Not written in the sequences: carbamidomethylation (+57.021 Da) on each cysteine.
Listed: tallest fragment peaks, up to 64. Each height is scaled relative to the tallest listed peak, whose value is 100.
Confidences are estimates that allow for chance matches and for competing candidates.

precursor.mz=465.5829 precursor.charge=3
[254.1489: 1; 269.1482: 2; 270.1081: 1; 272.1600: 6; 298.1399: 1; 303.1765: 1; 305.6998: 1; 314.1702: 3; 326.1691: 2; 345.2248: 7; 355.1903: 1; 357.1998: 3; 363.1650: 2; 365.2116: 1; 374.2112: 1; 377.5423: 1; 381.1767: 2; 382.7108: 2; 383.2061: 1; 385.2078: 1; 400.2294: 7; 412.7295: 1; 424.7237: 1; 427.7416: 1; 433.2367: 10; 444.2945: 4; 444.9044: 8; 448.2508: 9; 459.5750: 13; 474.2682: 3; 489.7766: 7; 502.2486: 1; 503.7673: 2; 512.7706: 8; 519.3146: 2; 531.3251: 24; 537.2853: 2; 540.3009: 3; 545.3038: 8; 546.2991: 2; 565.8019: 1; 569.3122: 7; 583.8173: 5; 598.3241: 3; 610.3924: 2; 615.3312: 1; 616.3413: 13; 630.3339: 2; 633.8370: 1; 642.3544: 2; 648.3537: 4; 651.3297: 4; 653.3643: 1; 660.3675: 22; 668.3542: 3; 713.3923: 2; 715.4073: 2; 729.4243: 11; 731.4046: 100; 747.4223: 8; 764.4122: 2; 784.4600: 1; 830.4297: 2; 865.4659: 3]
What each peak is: 303.1765 y3 | 400.2294 y4 | 537.2853 y5 | 269.1482 y5²⁺ | 651.3297 y6 | 326.1691 y6²⁺ | 764.4122 y7 | 382.7108 y7²⁺ | 865.4659 y8 | 433.2367 y8²⁺ | 489.7766 y9²⁺ | 540.3009 y10²⁺ | 583.8173 y11²⁺ | 383.2061 y4-NH3 | 424.7237 y8-NH3²⁺ | 298.1399 b3-H2O | 459.5750 parent-H2O³⁺
Best candidate: EVSTLTLNHPGAR [99%]
Theoretical neutral mass: 1393.7314 Da
Cleavages seen: 9 of 12
Taxon: Myxococcus xanthus
Measured neutral mass: 1393.727 Da
Order not shown by the fragments: E1-V2, G11-R13
Another precursor seems to contribute: SIAESVVAR/2 at m/z 466.26, with 272.1600 b3 | 345.2248 y3 | 444.2945 y4 | 531.3251 y5 | 660.3675 y6 | 731.4046 y7

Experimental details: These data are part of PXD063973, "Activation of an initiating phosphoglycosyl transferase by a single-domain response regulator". Sampled organism(s): Myxococcus xanthus DK 1622. Sample details: strain: DK1622 background; material: cells. Protease for the digest: trypsin. The spectra come from Orbitrap Exploris 480, and fragmentation was by HCD.